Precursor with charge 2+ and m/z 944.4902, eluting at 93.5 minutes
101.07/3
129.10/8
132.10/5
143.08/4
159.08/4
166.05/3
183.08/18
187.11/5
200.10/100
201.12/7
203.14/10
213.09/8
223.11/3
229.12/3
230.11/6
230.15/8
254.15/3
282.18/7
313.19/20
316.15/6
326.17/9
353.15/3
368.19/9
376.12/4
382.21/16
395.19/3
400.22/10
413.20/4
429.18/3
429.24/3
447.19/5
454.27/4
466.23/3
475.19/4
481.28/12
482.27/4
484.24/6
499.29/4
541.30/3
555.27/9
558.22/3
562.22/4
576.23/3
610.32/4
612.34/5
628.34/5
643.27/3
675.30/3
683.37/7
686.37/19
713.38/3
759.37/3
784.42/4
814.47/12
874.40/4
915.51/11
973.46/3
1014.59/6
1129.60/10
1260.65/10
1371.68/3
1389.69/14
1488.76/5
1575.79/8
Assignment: AQISVEMDVTKPDLSAAL (confidence 99%)
Modified residues: none
Formula: C81H138N20O29S
Mass error: -0.0 ppm
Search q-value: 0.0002
Neutral mass: 1886.966 Da
Annotation: 101.07 = imm. Q | 132.10 = y(1) | 143.08 = int. AA | 159.08 = int. SA | 183.08 = b(2)-17 | 187.11 = int. SV | 200.10 = b(2) | 201.12 = int. IS | 203.14 = y(2) | 213.09 = int. PD | 229.12 = int. VE | 230.11 = int. SAA | 230.15 = int. TK | 313.19 = b(3) | 316.15 = int. SVE | 326.17 = int. PDL | 376.12 = int. EMD | 382.21 = b(4)-18 | 400.22 = b(4) | 413.20 = int. PDLS | 429.24 = int. ISVE | 447.19 = int. SVEM | 454.27 = int. KPDL | 475.19 = int. VEMD | 481.28 = b(5)-18 | 484.24 = int. PDLSA | 499.29 = b(5) | 555.27 = int. PDLSAA | 610.32 = b(6)-18 | 628.34 = b(6) | 686.37 = y(7) | 759.37 = b(7) | 814.47 = y(8) | 874.40 = b(8) | 915.51 = y(9) | 973.46 = b(9) | 1014.59 = y(10) | 1129.60 = y(11) | 1260.65 = y(12) | 1371.68 = y(13)-18 | 1389.69 = y(13) | 1488.76 = y(14) | 1575.79 = y(15)

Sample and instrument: Sample organism: Homo sapiens. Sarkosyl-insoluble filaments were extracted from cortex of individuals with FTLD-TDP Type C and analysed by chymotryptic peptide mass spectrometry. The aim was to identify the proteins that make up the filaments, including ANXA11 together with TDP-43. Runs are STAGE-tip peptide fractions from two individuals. Sample conditions: material: prefrontal cortex, sarkosyl-insoluble filament extract; clinical group: FTLD-TDP type C; extract: sarkosyl-insoluble, chymotrypsin digest; fraction: 3. Digestion enzyme: chymotrypsin. Instrument: Q Exactive Plus, HCD.